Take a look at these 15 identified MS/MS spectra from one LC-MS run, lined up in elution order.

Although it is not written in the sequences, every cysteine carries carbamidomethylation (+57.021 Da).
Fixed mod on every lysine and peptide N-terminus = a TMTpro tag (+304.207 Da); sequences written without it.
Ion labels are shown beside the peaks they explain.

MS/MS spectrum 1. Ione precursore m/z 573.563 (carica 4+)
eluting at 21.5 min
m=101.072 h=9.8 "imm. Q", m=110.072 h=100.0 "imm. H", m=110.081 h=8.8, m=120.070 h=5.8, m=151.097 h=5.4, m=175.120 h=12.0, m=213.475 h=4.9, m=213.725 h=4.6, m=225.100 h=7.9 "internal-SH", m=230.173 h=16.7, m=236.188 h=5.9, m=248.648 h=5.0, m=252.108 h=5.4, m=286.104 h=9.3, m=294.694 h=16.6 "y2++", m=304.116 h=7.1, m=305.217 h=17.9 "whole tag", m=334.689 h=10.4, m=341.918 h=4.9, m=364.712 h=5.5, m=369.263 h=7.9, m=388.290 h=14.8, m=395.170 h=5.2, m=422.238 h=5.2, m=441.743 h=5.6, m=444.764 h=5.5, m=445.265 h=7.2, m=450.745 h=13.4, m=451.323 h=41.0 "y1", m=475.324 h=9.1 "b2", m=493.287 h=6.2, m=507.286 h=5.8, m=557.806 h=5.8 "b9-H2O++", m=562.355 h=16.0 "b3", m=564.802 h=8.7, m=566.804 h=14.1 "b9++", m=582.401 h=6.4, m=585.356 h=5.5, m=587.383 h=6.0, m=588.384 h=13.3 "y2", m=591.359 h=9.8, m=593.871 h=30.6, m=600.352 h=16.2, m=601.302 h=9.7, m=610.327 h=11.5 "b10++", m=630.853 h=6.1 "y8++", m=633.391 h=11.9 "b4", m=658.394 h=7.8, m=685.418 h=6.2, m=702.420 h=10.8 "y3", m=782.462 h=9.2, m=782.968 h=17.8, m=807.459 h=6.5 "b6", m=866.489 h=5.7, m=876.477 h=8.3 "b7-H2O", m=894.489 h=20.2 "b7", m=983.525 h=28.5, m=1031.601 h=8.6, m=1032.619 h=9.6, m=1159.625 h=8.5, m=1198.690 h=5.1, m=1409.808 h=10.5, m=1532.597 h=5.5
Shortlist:
#1 LGSASSSHTSIQENHK	confident
Elemental formula: C84[13C]14H161N25[15N]4O33
Monoisotopic mass: 2290.2163 Da

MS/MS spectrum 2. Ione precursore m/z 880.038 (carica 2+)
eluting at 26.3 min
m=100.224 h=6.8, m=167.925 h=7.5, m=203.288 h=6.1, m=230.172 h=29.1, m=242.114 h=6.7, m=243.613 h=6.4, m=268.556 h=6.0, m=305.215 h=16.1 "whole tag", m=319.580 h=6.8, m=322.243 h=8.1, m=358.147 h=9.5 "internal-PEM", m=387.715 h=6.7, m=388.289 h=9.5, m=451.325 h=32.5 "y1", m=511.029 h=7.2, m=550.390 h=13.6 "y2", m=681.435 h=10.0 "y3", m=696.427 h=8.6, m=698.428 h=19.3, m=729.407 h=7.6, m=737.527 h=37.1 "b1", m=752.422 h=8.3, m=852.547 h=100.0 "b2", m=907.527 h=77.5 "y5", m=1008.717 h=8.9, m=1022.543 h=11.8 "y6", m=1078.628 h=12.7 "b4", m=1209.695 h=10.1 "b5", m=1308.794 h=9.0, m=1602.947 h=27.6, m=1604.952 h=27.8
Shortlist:
#1 KDPEMVK	confident
Elemental formula: C60[13C]21H138N12[15N]6O21S
Monoisotopic mass: 1758.0531 Da

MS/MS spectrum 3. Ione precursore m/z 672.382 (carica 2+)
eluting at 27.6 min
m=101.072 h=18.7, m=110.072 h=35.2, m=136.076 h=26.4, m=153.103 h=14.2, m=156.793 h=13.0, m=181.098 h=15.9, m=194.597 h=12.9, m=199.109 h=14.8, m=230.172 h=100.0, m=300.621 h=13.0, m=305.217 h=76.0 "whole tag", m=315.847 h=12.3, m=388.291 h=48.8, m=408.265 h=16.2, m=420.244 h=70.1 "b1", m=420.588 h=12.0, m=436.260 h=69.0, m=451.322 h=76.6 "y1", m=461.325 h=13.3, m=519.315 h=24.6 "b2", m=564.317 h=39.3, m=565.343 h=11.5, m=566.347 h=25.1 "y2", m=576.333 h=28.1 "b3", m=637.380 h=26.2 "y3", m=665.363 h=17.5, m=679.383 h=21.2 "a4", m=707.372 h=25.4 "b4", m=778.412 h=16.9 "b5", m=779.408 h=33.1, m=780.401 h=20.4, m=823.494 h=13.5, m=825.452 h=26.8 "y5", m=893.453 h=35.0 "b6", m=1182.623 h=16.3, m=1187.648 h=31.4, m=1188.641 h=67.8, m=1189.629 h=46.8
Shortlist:
#1 DVGMADK	confident
Elemental formula: C45[13C]14H100N10[15N]4O18S
Monoisotopic mass: 1342.7412 Da

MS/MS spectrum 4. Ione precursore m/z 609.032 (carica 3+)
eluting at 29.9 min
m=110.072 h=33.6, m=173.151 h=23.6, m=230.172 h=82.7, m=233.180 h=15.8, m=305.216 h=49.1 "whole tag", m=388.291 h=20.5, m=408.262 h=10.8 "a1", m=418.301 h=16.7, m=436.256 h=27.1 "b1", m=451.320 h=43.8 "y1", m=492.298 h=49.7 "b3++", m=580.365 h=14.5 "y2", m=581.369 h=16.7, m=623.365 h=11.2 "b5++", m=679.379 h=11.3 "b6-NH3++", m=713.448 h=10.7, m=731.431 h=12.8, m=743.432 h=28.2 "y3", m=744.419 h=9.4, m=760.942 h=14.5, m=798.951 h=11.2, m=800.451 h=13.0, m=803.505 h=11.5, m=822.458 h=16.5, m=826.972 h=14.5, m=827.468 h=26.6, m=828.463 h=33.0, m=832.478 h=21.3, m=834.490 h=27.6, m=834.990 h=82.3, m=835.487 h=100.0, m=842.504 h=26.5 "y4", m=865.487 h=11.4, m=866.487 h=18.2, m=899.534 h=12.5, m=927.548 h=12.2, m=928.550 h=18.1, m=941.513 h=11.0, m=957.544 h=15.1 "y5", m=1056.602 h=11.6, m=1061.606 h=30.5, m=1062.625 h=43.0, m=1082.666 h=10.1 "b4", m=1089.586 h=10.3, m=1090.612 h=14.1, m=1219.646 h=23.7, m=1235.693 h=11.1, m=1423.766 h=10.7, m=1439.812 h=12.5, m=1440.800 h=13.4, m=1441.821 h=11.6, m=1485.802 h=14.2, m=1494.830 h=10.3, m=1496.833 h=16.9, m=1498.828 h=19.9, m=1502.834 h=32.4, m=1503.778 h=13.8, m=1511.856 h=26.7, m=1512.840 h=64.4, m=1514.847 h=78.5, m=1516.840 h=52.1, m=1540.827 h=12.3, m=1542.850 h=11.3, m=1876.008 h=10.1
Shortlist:
#1 MKDVYEK	confident
Elemental formula: C64[13C]21H140N12[15N]6O22S
Monoisotopic mass: 1824.0637 Da

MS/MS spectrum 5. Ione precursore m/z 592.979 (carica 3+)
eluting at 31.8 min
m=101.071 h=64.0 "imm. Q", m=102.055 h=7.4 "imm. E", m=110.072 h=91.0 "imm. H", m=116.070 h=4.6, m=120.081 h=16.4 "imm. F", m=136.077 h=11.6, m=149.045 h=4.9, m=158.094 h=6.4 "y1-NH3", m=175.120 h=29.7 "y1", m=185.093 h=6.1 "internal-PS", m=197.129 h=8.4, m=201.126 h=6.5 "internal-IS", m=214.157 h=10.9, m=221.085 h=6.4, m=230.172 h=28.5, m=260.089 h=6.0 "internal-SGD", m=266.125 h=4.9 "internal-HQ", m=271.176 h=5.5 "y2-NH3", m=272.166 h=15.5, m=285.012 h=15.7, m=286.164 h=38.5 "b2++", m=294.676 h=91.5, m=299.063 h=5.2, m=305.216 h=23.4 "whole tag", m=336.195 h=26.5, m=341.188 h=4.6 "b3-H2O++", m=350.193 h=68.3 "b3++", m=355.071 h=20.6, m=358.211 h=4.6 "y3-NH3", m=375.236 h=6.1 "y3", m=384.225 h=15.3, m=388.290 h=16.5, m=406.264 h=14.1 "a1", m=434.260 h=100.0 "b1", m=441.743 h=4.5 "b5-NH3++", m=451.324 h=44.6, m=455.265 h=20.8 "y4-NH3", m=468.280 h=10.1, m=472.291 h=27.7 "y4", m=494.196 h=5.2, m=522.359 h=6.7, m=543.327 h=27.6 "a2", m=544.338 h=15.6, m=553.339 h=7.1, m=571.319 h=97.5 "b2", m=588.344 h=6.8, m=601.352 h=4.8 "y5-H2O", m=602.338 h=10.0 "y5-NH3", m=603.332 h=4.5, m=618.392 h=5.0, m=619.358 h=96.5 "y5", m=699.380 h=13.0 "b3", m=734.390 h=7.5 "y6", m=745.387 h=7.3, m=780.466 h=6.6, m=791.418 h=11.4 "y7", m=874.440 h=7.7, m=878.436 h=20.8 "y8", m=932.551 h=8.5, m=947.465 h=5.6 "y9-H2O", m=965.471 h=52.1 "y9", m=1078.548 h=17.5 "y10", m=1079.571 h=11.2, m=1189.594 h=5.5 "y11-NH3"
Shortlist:
#1 EHQISSGDFPSLR	confident
Elemental formula: C71[13C]7H122N20[15N]2O25
Monoisotopic mass: 1775.9127 Da

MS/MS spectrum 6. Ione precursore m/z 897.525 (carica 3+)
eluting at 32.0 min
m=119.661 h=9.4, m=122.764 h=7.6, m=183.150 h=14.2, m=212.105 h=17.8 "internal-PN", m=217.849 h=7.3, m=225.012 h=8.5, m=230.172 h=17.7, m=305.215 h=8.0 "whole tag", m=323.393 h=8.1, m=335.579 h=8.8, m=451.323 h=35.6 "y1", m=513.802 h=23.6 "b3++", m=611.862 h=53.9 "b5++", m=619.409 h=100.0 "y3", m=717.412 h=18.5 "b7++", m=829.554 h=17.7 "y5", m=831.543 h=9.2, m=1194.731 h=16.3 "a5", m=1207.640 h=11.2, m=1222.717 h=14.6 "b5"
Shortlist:
#1 KECPVPNVQNSPIPAK	probable
Elemental formula: C101[13C]21H203N25[15N]6O33S
Monoisotopic mass: 2689.5407 Da

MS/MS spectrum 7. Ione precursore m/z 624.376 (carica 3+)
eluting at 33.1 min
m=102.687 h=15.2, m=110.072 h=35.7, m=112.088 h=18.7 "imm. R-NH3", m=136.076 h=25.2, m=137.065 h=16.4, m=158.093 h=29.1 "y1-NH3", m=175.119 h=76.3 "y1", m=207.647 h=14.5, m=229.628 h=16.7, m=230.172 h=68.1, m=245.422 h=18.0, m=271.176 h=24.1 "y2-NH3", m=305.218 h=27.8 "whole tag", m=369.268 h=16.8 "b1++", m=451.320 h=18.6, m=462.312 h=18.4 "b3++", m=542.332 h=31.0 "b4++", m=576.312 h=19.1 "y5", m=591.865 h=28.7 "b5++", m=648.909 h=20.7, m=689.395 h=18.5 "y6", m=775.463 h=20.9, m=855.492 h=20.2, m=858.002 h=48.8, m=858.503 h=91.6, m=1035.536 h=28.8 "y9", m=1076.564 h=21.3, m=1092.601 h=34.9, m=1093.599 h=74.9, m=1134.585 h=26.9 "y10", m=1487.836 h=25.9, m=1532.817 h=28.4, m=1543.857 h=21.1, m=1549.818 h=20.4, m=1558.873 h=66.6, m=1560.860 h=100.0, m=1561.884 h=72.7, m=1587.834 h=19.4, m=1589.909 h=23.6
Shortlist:
#1 KVSCVLSSNLR	confident
Elemental formula: C68[13C]14H145N19[15N]4O23S
Monoisotopic mass: 1870.0955 Da

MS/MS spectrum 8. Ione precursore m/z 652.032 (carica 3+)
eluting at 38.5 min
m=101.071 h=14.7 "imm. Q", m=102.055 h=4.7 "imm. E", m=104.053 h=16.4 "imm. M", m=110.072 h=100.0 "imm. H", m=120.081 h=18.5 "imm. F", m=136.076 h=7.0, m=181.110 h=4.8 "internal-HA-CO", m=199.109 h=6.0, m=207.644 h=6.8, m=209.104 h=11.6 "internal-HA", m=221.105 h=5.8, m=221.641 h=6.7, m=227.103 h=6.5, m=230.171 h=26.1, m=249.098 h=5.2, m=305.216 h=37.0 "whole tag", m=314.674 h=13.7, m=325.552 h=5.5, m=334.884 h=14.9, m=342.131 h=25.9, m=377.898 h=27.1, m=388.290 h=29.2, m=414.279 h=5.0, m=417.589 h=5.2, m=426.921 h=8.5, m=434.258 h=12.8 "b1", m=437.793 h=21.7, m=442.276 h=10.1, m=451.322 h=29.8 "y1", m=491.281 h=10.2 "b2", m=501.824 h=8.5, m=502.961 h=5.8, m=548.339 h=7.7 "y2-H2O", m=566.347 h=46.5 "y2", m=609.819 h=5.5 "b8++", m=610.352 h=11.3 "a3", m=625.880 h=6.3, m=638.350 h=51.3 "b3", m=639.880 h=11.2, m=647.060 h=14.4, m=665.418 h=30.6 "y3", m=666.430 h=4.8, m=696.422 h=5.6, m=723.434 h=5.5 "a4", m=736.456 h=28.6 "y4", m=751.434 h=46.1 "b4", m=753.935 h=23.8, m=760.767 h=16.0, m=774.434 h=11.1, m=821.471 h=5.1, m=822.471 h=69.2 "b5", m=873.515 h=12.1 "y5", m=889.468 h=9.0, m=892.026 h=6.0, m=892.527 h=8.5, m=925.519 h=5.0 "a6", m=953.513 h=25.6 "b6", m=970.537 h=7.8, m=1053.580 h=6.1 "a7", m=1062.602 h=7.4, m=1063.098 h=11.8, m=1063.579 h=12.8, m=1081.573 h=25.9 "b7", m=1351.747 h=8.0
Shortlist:
#1 EGFLAMQHAVDK	confident
Elemental formula: C75[13C]14H142N18[15N]4O24S
Monoisotopic mass: 1953.0639 Da

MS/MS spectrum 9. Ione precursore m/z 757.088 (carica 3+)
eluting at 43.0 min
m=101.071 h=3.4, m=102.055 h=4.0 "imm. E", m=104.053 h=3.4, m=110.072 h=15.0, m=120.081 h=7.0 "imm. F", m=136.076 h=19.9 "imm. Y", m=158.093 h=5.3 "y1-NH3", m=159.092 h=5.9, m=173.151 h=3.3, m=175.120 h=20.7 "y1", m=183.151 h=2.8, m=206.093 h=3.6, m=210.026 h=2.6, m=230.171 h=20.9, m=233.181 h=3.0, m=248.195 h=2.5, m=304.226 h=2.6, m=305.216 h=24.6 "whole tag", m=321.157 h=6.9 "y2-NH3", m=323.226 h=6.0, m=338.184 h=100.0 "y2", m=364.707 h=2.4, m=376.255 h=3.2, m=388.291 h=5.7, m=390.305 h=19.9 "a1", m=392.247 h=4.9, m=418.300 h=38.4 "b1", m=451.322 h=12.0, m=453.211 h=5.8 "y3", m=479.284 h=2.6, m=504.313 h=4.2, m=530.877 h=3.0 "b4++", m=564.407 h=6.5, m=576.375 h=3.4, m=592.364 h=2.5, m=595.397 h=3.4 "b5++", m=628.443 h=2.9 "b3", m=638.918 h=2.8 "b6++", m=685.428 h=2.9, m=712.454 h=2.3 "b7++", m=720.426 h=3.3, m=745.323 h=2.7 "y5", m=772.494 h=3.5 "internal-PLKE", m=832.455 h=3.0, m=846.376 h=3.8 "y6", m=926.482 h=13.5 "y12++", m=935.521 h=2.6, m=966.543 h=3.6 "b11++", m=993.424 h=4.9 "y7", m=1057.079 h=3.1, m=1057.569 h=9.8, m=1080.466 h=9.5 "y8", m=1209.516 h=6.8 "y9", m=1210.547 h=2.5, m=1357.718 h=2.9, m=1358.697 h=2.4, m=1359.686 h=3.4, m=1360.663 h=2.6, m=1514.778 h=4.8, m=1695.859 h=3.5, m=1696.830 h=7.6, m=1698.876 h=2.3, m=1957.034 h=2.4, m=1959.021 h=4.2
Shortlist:
#1 LPLKESFTYEDYR	confident
Elemental formula: C93[13C]14H163N19[15N]4O30
Monoisotopic mass: 2268.2287 Da

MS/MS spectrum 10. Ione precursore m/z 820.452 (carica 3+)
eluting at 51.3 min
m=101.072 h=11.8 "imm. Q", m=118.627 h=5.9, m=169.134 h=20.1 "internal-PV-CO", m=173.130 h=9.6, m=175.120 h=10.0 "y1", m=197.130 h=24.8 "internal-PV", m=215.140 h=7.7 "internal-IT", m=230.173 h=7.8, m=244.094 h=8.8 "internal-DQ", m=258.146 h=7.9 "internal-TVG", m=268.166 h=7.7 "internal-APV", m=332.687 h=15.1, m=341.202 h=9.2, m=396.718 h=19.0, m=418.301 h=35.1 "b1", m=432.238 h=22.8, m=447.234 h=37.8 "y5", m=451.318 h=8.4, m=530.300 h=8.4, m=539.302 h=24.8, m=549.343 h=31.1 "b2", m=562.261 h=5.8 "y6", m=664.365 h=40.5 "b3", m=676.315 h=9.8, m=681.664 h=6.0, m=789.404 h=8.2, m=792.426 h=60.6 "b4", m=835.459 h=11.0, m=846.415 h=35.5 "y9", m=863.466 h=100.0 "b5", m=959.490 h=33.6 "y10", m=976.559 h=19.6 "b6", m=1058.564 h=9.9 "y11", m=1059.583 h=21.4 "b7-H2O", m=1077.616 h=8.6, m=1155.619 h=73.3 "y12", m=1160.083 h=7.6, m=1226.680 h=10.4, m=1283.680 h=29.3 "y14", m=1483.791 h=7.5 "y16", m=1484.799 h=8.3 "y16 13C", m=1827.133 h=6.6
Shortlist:
#1 IMDQAITVGAPVIGLNDSGGAR	confident
Elemental formula: C99[13C]7H180N28[15N]2O34S
Monoisotopic mass: 2458.3174 Da

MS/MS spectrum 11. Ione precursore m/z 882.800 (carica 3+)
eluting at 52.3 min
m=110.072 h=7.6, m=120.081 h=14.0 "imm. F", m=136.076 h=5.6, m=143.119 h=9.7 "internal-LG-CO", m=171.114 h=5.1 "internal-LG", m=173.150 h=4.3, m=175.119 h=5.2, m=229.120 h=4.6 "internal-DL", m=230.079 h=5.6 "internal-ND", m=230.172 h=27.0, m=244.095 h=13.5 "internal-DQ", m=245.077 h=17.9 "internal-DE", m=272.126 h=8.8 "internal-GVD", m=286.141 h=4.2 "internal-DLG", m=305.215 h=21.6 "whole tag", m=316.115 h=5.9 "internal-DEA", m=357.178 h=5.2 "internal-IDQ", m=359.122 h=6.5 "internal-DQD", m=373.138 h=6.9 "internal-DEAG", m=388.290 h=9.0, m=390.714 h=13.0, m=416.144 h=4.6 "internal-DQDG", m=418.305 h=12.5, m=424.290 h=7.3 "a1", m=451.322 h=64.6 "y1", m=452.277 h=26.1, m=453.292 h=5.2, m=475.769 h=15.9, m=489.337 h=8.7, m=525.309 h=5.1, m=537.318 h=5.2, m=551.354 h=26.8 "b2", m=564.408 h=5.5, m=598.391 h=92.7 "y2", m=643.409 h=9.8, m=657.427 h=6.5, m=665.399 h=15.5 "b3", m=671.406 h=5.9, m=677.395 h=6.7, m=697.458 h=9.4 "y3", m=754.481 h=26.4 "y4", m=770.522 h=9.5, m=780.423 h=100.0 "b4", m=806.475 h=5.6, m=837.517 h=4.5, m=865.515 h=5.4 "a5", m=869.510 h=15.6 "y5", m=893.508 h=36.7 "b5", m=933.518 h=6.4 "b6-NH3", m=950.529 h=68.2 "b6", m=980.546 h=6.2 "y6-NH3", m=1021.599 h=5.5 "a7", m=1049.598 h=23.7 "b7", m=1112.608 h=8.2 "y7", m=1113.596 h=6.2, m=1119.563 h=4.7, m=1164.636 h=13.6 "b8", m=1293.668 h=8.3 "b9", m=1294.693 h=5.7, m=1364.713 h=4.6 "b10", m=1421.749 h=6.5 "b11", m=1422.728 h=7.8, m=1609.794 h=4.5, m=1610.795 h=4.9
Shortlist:
#1 FVNDLGVDEAGIDQDGVFK	probable
Elemental formula: C106[13C]14H186N24[15N]4O38
Monoisotopic mass: 2645.3834 Da

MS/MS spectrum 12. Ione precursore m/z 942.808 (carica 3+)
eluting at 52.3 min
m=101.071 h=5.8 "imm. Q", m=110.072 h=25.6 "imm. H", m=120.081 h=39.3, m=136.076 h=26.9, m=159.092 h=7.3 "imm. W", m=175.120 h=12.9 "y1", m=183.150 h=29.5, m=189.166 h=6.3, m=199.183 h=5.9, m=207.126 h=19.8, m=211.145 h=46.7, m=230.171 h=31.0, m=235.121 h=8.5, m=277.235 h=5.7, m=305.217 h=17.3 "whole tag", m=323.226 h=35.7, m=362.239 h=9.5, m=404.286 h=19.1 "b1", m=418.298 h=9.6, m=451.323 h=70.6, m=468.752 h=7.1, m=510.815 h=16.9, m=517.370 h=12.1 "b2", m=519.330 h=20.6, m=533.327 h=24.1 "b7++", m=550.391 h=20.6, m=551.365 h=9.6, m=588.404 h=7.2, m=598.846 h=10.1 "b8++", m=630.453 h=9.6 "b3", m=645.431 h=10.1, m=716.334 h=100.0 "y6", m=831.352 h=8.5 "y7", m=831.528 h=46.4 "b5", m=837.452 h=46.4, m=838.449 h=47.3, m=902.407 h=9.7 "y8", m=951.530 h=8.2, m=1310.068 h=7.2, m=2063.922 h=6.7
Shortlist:
#1 VLLSNPHMWWLQDADPENNSR	confident
Elemental formula: C119[13C]7H189N33[15N]2O37S
Monoisotopic mass: 2825.3880 Da

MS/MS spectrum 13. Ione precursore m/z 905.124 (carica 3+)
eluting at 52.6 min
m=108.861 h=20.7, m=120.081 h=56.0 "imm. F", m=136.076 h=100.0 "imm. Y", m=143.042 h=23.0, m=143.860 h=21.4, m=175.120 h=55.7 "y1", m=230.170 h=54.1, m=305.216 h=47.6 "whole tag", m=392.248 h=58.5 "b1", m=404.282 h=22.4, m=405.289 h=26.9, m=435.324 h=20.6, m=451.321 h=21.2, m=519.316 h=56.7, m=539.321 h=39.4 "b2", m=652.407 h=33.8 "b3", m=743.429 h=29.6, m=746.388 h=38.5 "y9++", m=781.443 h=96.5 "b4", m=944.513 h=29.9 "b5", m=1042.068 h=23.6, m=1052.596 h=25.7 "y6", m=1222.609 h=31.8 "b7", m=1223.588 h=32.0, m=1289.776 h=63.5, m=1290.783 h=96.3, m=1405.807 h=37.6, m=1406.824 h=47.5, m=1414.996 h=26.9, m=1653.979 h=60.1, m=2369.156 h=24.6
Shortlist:
#1 SFLEYYDFYEVACKDR	confident
Elemental formula: C113[13C]14H183N23[15N]4O36S
Monoisotopic mass: 2712.3391 Da

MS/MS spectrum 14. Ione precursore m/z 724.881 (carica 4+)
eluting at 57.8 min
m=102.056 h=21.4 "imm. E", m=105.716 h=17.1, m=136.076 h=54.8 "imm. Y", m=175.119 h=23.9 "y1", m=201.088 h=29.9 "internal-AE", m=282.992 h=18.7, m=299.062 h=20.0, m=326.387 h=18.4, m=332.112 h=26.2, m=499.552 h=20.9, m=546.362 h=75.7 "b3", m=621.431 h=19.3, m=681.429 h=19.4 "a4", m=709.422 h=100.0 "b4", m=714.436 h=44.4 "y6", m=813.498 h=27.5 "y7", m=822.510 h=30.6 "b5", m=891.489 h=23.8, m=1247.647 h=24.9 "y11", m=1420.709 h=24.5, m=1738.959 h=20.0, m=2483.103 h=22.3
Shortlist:
#1 GAIYLAEEACPGISDTMVAQLVQR	probable
Elemental formula: C119[13C]7H207N31[15N]2O40S2
Monoisotopic mass: 2895.4795 Da

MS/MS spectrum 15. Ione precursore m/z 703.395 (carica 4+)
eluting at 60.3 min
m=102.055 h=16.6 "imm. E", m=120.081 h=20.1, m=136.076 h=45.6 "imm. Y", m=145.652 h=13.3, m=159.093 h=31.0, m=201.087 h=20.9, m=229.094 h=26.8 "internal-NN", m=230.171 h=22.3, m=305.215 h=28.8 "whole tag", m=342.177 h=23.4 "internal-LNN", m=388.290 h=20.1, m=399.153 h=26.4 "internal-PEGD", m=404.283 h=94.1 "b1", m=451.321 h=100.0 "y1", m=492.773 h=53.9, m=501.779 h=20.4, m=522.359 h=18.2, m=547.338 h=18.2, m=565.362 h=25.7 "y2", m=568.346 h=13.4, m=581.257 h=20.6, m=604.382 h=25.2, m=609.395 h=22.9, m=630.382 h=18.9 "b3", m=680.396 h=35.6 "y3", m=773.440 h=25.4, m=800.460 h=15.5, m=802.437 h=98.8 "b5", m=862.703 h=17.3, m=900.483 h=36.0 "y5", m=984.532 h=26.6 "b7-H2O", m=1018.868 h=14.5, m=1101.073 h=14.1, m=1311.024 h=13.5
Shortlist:
#1 VPEGDVTVILNNLLEGYDNK	probable
Elemental formula: C113[13C]14H206N26[15N]4O40
Monoisotopic mass: 2809.5359 Da

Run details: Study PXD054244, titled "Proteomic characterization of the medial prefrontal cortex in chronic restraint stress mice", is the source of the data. The sample was obtained from Mus musculus. Sample conditions: material: medial prefrontal cortex. The protein sample was treated with trypsin for digestion. Acquisition instrument: Orbitrap Fusion Lumos.